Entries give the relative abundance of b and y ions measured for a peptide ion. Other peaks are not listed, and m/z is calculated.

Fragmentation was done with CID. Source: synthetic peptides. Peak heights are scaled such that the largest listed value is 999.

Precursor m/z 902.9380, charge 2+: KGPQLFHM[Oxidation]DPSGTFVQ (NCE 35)
524.319 (20) "b5"
656.311 (10) "b12^2"
671.388 (60) "b6"
697.824 (70) "y12^2"
706.835 (60) "b13^2"
735.367 (210) "y7"
780.369 (320) "b14^2"
808.446 (60) "b7"
810.380 (20) "y14^2"
829.903 (999) "b15^2"
838.891 (30) "y15^2"
850.394 (20) "y8"
955.482 (30) "b8"
997.430 (20) "y9"
1070.509 (300) "b9"
1134.488 (50) "y10"
1254.594 (20) "b11"
1281.557 (20) "y11"
1311.615 (10) "b12"
1394.641 (20) "y12"
1412.663 (20) "b13"
1559.731 (10) "b14"

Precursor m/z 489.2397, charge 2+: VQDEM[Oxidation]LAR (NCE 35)
175.119 (30) "y1"
228.134 (270) "b2"
246.156 (50) "y2"
343.161 (60) "b3"
359.240 (50) "y3"
439.705 (230) "y7^2"
472.204 (440) "b4"
506.276 (40) "y4"
619.239 (20) "b5"
635.318 (90) "y5"
732.323 (30) "b6"
750.345 (999) "y6"
803.360 (30) "b7"
878.404 (10) "y7"

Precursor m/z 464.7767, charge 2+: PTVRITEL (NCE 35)
132.102 (10) "y1"
199.108 (110) "b2"
227.642 (20) "b4^2"
261.145 (50) "y2"
284.184 (20) "b5^2"
334.708 (70) "b6^2"
362.192 (50) "y3"
399.229 (999) "b7^2"
454.277 (90) "b4"
475.276 (20) "y4"
567.361 (150) "b5"
631.377 (120) "y5"
668.409 (350) "b6"
730.446 (380) "y6"
797.452 (400) "b7"
831.493 (220) "y7"

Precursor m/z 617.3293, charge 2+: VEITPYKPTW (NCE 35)
205.097 (280) "y1"
229.118 (180) "b2"
306.145 (30) "y2"
342.202 (100) "b3"
396.208 (60) "y6^2"
403.198 (90) "y3"
416.234 (20) "b7^2"
443.250 (280) "b4"
446.732 (20) "y7^2"
464.761 (30) "b8^2"
503.274 (120) "y8^2"
515.284 (180) "b9^2"
531.293 (40) "y4"
540.303 (20) "b5"
567.795 (10) "y9^2"
694.356 (20) "y5"
703.366 (20) "b6"
791.409 (599) "y6"
831.461 (60) "b7"
892.456 (270) "y7"
1005.540 (180) "y8"
1029.562 (999) "b9"

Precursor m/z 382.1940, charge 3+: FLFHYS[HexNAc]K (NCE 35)
147.113 (30) "y1"
219.116 (20) "y2^2"
261.160 (230) "b2"
273.147 (70) "b4^2"
300.647 (10) "y3^2"
354.679 (40) "b5^2"
408.228 (20) "b3"
442.711 (999) "y5^2"
499.253 (140) "y6^2"
499.735 (90) "b6^2"
545.287 (40) "b4"
600.288 (40) "y3"